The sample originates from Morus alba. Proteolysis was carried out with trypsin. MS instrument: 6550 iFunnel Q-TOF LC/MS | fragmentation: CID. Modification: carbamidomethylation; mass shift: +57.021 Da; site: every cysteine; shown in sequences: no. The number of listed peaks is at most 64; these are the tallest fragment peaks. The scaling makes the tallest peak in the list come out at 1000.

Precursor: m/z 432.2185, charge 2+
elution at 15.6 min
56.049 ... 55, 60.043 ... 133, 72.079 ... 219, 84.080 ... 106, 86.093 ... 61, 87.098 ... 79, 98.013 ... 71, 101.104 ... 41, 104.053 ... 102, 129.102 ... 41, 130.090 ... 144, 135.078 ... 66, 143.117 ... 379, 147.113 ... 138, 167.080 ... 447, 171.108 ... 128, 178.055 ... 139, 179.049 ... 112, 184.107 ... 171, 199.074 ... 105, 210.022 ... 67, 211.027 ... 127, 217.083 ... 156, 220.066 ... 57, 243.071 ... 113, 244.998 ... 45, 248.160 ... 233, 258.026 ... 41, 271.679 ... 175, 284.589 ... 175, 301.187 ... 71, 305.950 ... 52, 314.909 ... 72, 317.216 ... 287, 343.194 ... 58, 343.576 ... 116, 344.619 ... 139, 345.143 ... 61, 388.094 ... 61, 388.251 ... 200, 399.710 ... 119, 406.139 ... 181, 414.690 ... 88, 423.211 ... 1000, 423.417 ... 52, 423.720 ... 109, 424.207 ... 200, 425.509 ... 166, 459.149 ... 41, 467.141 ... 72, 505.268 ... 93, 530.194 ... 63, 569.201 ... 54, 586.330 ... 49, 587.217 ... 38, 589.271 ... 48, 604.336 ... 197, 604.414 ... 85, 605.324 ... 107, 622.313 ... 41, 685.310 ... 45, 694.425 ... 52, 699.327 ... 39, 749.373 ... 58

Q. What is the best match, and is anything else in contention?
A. QMSEAGIK (90%)

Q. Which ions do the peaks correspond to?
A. y1 +K 147.113, y3 +GI 317.216, y4 +A 388.251, y6 +SE 604.336, y1-H2O 129.102, y6-H2O 586.330, b4-NH3 459.149, b5-NH3 530.194, b6-NH3 587.217, b7-H2O 699.327, parent-H2O(2+) 423.211, internal-SEAG 345.143, immonium S 60.043, immonium K-NH3 84.080, immonium M 104.053

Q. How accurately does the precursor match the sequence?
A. The theoretical value, m/z 432.2182, yields a relative error of +0.7 ppm.

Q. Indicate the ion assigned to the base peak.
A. The ion parent-H2O(2+) gives the peak at m/z 423.211; it corresponds to the whole peptide after loss of water.